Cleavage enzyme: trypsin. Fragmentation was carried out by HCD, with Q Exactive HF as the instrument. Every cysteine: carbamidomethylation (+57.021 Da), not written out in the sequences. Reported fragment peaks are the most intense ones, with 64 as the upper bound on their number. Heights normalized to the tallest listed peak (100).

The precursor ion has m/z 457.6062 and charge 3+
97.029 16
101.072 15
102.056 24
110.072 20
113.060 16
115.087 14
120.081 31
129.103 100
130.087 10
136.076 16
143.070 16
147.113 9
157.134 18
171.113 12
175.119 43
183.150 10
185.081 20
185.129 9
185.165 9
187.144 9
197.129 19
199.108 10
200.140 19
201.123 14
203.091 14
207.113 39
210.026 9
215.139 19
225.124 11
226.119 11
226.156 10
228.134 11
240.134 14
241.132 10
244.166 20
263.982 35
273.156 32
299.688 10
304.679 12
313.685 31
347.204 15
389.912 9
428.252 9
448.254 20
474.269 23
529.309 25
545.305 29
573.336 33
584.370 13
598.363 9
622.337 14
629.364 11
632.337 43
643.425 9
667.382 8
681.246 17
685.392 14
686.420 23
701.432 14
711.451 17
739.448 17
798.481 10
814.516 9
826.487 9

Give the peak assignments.
175.119 is y1 +R | 474.269 is y4 +GLE | 573.336 is y5 +V | 686.420 is y6 +L | 814.516 is y7 +K | 629.364 is y11^2+ | 185.129 is b2 +LA | 428.252 is b4 +KD | 685.392 is b6 +EK | 798.481 is b7 +L | 667.382 is b6-H2O | 157.134 is a2 | 102.056 is Imm-E

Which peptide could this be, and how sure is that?
LAKDEKLVGLER (secure)
Likely co-fragmented peptide: TRIGTPLSPTATR/3 at m/z 457.60, with 347.204 is y3 | 448.254 is y4 | 529.309 is b5 | 545.305 is y5 | 632.337 is y6 | 739.448 is b7